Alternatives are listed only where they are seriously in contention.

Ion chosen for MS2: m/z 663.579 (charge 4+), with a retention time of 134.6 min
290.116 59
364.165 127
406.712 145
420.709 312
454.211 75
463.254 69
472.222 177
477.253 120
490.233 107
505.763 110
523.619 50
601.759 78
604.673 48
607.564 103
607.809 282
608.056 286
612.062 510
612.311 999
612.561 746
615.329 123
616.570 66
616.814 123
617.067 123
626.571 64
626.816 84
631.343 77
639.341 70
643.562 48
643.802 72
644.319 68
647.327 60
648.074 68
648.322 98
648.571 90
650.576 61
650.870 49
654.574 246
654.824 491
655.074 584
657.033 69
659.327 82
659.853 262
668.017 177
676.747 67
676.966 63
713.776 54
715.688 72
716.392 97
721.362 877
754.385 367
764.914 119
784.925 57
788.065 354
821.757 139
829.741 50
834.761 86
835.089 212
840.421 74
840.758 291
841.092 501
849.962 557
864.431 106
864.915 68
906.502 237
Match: MGTTVC(+57.02)SAFQHLGWIRPGLGYGSR
Confidence: secure, 99%
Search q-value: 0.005
Protein: Glutathione S-transferase 3, mitochondrial (Mgst3, Q9CPU4)
Protein's organism: Mus musculus
Precursor neutral mass: 2650.287 Da
Specificity: one end was not made by the enzyme
Explained peaks: 721.362 y19^3 | 841.092 y23^3 M+1 | 754.385 y20^3 | 788.065 y21^3 | 840.758 y23^3 | 659.853 y12^2 | 668.017 y18^3 | 472.222 b5-H2O | 821.757 y22^3 | 615.329 y16^3 | 490.233 b5 | 648.322 b17^3 | 716.392 y13^2 | 659.327 precursor-NH3^4 | 601.759 b11-H2O^2 | 631.343 y11^2 | 290.116 b3 | 784.925 y14^2 | 523.619 y14^3

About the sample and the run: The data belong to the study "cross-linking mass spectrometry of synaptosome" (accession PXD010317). Origin (species): Mus musculus. The digesting enzyme was trypsin. The measurements used LTQ Orbitrap Elite as the mass spectrometer and CID for fragmentation.